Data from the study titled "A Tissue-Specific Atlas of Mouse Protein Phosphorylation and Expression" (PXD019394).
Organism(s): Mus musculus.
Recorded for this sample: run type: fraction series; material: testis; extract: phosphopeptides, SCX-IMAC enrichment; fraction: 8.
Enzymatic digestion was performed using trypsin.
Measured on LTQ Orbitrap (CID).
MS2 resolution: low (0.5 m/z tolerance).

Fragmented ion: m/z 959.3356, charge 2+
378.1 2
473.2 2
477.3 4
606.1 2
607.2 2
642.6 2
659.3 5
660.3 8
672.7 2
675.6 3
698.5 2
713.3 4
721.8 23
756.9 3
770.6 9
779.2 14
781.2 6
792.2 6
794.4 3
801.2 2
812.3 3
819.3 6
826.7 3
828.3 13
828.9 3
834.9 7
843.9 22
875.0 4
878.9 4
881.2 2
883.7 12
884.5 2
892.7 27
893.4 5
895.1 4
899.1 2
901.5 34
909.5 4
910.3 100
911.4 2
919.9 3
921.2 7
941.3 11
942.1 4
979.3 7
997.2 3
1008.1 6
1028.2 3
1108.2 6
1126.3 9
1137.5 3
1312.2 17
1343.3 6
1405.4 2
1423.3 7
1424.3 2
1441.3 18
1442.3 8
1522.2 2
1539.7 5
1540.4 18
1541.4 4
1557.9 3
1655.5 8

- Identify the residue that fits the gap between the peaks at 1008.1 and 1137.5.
  The residue matching the gap of 129.4 is glutamate (E), residue mass 129.0.

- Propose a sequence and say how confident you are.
  1. RGGGS(+79.97)GGGDESEGEEVDED [confident]

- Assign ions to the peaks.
    378.1 y3
  606.1 y5
  721.8 b16-H3PO4^2+
  770.6 b16^2+
  779.2 b17-H3PO4^2+
  781.2 b9
  792.2 y7
  812.3 b10-H3PO4
  828.3 b17^2+
  843.9 b18-H3PO4^2+
  883.7 b18-H2O^2+
  892.7 b18^2+
  899.1 b11-H3PO4
  910.3 parent-H3PO4^2+
  921.2 y8
  979.3 b11-H2O
  997.2 b11
  1008.1 y9
  1028.2 b12-H3PO4
  1108.2 b12-H2O
  1126.3 b12
  1137.5 y10
  1312.2 b14
  1343.3 b15-H3PO4
  1405.4 y14-H2O
  1441.3 b15
  1442.3 b15 isotope
  1540.4 b16
  1541.4 b16 isotope
  1655.5 b17

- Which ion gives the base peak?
  Peak m/z 910.3 -> parent-H3PO4^2+: the whole peptide after loss of phosphoric acid.

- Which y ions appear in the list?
  y3, y5, y7, y8, y9 and y10.

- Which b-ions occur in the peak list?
  b9, b11, b12, b14, b15, b16, b17 and b18.

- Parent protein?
  Transcriptional regulator protein Pur-beta (Purb, O35295), residues 306 to 324.